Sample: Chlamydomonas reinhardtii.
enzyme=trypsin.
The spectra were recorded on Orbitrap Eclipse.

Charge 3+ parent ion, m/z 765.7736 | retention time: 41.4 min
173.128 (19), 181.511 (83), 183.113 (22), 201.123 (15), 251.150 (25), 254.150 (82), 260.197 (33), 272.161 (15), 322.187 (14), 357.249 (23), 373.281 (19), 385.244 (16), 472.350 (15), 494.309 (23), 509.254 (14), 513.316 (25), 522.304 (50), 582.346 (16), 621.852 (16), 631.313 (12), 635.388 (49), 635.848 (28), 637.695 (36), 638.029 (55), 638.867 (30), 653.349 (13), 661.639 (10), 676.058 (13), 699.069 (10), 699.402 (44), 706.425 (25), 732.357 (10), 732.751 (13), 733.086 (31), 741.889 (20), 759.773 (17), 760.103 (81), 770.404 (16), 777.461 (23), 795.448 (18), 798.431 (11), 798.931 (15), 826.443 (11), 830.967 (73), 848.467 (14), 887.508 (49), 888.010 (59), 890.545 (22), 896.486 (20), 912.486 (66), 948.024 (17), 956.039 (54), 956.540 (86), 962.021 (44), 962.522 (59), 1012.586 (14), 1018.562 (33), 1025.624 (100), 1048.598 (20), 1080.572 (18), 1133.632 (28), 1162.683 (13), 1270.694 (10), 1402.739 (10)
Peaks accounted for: 173.128 (a2); 183.113 (b2-H2O); 201.123 (b2); 251.150 (int(LH)); 254.150 (b3-H2O); 260.197 (y2); 272.161 (b3); 322.187 (int(ALH)); 357.249 (a4); 373.281 (y3); 385.244 (b4); 472.350 (y4); 494.309 (a5); 513.316 (y9++); 522.304 (b5); 635.388 (b6); 635.848 (b12++); 638.867 (y11++); 653.349 (int(PDIVEV)); 699.069 (y19+++); 706.425 (b7); 732.751 (y20+++); 733.086 (y20+++ M+1); 741.889 (b14++); 759.773 (prec-H2O+++); 760.103 (prec-NH3+++); 777.461 (b8); 795.448 (y14++); 798.431 (b15++); 798.931 (b15++ M+1); 830.967 (y15++); 887.508 (y16++); 888.010 (y16++ M+1); 890.545 (b9); 912.486 (b17++); 956.039 (y17++); 956.540 (y17++ M+1); 962.021 (b18++); 962.522 (b18++ M+1); 1012.586 (y18++); 1018.562 (b19++); 1025.624 (y9); 1133.632 (b11); 1162.683 (y10); 1270.694 (b12)
Best candidate: VTALHLAAIENHPDIVEVLLK - 99%
Formula: C105H175N27O30; Error: -0.4 ppm; Matched intensity: 77%; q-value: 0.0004; Observed mass: 2294.299 Da